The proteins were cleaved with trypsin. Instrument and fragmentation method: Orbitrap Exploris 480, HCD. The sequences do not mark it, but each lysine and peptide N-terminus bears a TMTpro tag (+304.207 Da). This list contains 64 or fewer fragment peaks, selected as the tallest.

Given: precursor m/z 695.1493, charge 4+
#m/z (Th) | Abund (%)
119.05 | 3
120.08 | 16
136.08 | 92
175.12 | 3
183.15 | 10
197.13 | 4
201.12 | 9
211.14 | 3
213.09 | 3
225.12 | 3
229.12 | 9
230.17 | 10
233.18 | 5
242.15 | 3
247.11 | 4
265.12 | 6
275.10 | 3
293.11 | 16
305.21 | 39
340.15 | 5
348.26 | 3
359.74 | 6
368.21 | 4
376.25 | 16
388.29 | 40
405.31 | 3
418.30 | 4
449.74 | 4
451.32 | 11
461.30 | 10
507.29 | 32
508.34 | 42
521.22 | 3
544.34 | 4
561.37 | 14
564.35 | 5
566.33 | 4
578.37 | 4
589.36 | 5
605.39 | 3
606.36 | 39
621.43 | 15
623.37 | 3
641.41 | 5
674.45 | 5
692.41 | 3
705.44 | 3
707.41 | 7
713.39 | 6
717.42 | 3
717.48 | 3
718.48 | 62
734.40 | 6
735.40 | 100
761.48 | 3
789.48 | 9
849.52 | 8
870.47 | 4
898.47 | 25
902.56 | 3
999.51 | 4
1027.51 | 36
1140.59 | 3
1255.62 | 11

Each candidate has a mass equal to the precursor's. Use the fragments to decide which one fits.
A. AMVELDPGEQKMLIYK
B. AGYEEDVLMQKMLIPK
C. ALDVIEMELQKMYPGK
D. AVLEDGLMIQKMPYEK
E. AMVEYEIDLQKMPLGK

Answer: E

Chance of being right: 99%
Explained peaks: {"imm Y": 136.08, "PL-CO internal": 183.15, "VE-CO internal": 201.12, "PL internal": 211.14, "VE internal": 229.12, "LQ internal": 242.15, "EY-CO internal": 265.12, "EY-H2O internal": 275.10, "EY internal": 293.11, "whole tag": 305.21, "a1": 348.26, "y4^2": 359.74, "b1": 376.25, "y1": 451.32, "b2": 507.29, "y2": 508.34, "VEYE internal": 521.22, "QK internal": 561.37, "KM internal": 564.35, "a3": 578.37, "b3": 606.36, "y3": 621.43, "y6^2": 641.41, "LQK internal": 674.45, "QKM internal": 692.41, "y7^2": 705.44, "a4": 707.41, "y4": 718.48, "b4": 735.40, "DLQK internal": 789.48, "y5": 849.52, "a5": 870.47, "b5": 898.47, "a6": 999.51, "b6": 1027.51, "b7": 1140.59, "b8": 1255.62}